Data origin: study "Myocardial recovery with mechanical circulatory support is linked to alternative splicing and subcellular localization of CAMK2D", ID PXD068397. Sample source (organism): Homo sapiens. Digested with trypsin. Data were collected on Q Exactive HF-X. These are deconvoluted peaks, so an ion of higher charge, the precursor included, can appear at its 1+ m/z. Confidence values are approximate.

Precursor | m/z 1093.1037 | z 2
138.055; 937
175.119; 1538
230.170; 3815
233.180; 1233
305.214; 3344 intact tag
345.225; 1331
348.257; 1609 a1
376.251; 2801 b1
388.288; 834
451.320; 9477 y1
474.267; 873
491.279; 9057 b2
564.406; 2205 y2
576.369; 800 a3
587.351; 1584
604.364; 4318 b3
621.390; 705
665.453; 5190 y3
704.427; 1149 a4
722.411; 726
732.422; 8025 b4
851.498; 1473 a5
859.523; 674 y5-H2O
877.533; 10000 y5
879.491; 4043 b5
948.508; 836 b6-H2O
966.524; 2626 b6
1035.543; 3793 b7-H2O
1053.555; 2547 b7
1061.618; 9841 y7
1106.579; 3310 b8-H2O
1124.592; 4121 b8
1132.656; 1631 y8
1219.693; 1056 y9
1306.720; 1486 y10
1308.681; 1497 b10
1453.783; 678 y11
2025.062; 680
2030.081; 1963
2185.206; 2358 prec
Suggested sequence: (+304.21)-ADLQFSSAP(+15.99)APDTLK(+304.21)
Est. probability: 75%
Precursor neutral mass: 2184.193 Da